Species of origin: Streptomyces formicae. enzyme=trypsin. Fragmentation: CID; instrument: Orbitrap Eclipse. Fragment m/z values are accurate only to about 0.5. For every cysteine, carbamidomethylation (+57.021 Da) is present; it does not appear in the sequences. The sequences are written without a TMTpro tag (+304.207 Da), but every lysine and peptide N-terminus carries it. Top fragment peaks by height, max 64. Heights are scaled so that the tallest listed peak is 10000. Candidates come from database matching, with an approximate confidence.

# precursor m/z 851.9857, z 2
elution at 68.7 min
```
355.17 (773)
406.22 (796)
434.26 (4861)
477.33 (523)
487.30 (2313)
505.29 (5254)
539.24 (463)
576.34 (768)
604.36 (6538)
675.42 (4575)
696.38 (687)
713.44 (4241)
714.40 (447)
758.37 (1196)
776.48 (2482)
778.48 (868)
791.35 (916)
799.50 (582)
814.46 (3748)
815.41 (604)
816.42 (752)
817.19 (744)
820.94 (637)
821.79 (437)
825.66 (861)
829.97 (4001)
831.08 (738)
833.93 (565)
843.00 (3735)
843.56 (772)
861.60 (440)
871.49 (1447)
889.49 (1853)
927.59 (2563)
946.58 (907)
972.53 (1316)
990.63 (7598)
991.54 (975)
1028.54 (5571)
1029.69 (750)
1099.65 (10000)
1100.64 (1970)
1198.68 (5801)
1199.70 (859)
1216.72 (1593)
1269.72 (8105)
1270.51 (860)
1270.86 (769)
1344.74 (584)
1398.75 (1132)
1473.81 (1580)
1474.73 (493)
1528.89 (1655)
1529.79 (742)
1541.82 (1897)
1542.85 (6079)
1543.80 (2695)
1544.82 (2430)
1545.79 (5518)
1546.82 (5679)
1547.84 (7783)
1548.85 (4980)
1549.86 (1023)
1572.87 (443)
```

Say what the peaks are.
y6: 713.44
y7 +T: 814.46
y8 +L: 927.59
y9 +T: 1028.54
y10 +A: 1099.65
y11 +V: 1198.68
y12 +A: 1269.72
b1 +E: 434.26
b2 +A: 505.29
b3 +V: 604.36
b4 +A: 675.42
b5 +T: 776.48
b6 +L: 889.49
b7 +T: 990.63
b9 +PE: 1216.72
b10 +Q: 1344.74
b12 +LA: 1528.89
y6-NH3: 696.38
b5-H2O: 758.37
b6-H2O: 871.49
b7-H2O: 972.53
a1: 406.22
a2: 477.33
a3: 576.34
a6: 861.60
y4 or b2-H2O: 487.30
p-H2O++: 843.00
y6 isotope: 714.40
y7 isotope: 815.41
b7 isotope: 991.54
y9 isotope: 1029.69
y10 isotope: 1100.64
y11 isotope: 1199.70
b12 isotope: 1529.79

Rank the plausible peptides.
1. EAVATLTPEQLAR (prob. 0.99)

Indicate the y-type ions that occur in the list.
y6, y7, y8, y9, y10, y11 and y12.

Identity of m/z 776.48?
m/z 776.48 is identified as b5, representing the first 5 residues (EAVAT), charge 1+.

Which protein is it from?
Mycothiol-dependent maleylpyruvate isomerase metal-binding domain-containing protein (KY5_3890c, A0A291QBG1), residues 29 to 41.

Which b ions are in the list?
b1, b2, b3, b4, b5, b6, b7, b9, b10 and b12.